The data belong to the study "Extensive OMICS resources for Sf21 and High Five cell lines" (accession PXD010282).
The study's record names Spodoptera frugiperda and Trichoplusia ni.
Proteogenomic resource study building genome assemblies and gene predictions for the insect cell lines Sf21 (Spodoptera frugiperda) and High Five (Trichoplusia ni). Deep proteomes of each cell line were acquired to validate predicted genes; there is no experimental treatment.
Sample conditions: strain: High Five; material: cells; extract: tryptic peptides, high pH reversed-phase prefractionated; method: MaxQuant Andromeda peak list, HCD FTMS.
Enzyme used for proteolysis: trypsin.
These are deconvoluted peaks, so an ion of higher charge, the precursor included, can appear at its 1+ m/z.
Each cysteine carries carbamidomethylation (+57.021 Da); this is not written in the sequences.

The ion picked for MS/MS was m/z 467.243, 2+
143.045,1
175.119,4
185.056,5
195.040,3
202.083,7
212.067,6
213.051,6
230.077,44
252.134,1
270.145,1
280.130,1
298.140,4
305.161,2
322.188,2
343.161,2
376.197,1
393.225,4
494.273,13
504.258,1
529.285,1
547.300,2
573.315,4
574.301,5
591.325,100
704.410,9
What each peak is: y1 +R at 175.119, y2 +F at 322.188, y3 +A at 393.225, y4 +T at 494.273, y5 +P at 591.325, y6 +L at 704.410, b2 +DN at 230.077, b3 +L at 343.161, y2-17 at 305.161, y3-17 at 376.197, y5-18 at 573.315, y5-17 at 574.301, b2-18 at 212.067, b2-17 at 213.051, a2 at 202.083, internal PTA-18 at 252.134, internal PTA at 270.145
Candidates:
1) DNLPTAFR | 99%
PTMs: none
Chemical formula: C41H64N12O13
Calculated monoisotopic mass: 932.4716 Da
Intensity explained: 92%
Backbone bonds with an ion: 6 of 7
Protein: tRNA (cytosine(34)-C(5))-methyltransferase (LOC113494141, A0A7E5VIP3)
Position in protein: 91-98
Measured neutral mass: 932.471 Da
Stretches of unproven order: D1-N2